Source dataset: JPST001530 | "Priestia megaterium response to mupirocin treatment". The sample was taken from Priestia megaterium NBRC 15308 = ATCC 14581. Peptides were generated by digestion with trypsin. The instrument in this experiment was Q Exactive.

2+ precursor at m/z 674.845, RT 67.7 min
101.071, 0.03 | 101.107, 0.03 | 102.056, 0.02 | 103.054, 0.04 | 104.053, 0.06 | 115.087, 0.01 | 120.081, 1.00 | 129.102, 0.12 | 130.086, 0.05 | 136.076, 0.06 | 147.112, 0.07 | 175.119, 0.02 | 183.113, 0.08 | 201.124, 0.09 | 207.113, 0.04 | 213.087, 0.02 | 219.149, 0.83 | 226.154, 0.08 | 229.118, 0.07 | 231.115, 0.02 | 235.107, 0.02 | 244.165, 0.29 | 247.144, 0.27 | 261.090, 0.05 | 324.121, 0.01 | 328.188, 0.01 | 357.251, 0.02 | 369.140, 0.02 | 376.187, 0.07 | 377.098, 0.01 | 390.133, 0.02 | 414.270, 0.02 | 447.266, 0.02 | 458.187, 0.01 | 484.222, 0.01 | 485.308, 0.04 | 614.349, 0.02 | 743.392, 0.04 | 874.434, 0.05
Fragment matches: {"147.112": "y1 +K", "244.165": "y2 +P", "357.251": "y3 +L", "414.270": "y4 +G", "485.308": "y5 +A", "614.349": "y6 +E", "743.392": "y7 +E", "874.434": "y8 +M", "247.144": "b2 +FV", "376.187": "b3 +E", "129.102": "y1-H2O", "130.086": "y1-NH3", "226.154": "y2-H2O", "219.149": "a2", "201.124": "VE-CO internal", "229.118": "VE internal", "231.115": "VM internal", "261.090": "ME internal", "328.188": "VEV internal", "390.133": "MEE internal", "101.107": "imm(K)", "102.056": "imm(E)", "104.053": "imm(M)", "120.081": "imm(F)"}
Call: FVEVMEEAGLPK, secure, 99%
Molecular formula: C61H97N13O19S; Calculated monoisotopic mass: 1347.6744 Da; Matched intensity: 89%; Bond coverage: 10 of 11; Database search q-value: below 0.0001; Precursor neutral mass: 1347.675 Da